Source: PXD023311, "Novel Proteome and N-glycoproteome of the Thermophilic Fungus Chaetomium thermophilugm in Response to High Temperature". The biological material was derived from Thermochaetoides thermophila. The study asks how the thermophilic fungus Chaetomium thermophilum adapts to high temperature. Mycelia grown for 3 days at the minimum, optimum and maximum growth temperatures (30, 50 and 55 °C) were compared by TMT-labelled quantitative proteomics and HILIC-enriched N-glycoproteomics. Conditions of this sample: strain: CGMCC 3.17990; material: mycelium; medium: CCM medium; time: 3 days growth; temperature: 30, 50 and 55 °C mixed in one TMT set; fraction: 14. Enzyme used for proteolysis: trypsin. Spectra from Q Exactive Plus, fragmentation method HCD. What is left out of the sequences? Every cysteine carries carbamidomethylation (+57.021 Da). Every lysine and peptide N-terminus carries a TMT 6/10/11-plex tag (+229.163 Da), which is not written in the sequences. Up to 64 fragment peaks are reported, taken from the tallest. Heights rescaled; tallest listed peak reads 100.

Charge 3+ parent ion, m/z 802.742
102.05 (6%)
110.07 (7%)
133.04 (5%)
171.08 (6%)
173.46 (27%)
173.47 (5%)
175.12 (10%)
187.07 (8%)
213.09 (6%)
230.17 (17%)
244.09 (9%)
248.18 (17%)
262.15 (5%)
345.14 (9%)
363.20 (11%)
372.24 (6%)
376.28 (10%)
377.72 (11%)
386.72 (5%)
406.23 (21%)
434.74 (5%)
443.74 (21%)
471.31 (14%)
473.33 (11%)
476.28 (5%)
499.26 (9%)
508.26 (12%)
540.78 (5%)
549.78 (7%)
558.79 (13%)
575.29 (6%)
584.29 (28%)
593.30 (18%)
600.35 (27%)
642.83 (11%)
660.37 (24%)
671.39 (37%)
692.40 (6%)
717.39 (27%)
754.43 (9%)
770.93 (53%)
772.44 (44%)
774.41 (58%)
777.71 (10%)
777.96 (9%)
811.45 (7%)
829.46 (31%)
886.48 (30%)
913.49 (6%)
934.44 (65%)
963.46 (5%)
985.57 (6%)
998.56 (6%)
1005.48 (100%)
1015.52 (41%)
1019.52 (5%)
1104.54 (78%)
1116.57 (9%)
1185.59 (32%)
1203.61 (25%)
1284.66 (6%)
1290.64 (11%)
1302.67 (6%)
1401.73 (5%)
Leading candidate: AAVEATGGETSVVACGGPSLTSR 99%
Mods: only the fixed ones | Calculated mass: 2405.2059 Da | Matched intensity: 70% | Cleavages seen: 20 of 22 | Measured neutral mass: 2405.204 Da | Residues whose order the peaks leave open: A1-A2, P18-S19
Identified fragments: 102.05: immonium E, 133.04: immonium C(cam), 175.12: y1, 187.07: internal GE, 230.17: intact tag, 244.09: internal GGE, 262.15: y2, 345.14: internal TGGE, 363.20: y3, 372.24: b2, 471.31: b3, 476.28: y4, 593.30: y12-H2O++, 600.35: b4, 660.37: y6, 671.39: b5, 717.39: y7, 754.43: b6-H2O, 772.44: b6, 774.41: y8, 811.45: b7-H2O, 829.46: b7, 886.48: b8, 934.44: y9, 1005.48: y10, 1015.52: b9, 1104.54: y11, 1116.57: b10, 1185.59: b11-H2O, 1203.61: b11, 1284.66: b12-H2O, 1290.64: y13, 1302.67: b12, 1401.73: b13